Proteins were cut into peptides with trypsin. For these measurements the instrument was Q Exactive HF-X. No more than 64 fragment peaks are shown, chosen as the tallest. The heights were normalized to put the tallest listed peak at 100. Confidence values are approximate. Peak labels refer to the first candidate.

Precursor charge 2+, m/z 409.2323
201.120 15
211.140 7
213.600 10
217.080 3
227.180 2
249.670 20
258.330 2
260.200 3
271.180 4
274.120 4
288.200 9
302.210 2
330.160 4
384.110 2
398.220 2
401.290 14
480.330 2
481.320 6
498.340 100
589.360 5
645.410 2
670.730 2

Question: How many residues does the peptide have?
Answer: 7 residues.

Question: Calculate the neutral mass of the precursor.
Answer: Applying (m/z − 1.00728) × 2 yields 816.450 Da.

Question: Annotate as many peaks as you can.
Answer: 288.200: y2, 401.290: y3, 498.340: y4, 249.670: y4++, 645.410: y5, 271.180: y2-NH3, 480.330: y4-H2O, 481.320: y4-NH3

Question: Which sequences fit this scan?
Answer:
1) DGFPLLR - high

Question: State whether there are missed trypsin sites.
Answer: None.

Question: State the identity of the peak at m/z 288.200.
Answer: The ion at m/z 288.200 is y2, corresponding to the last 2 residues (LR), charge 1+.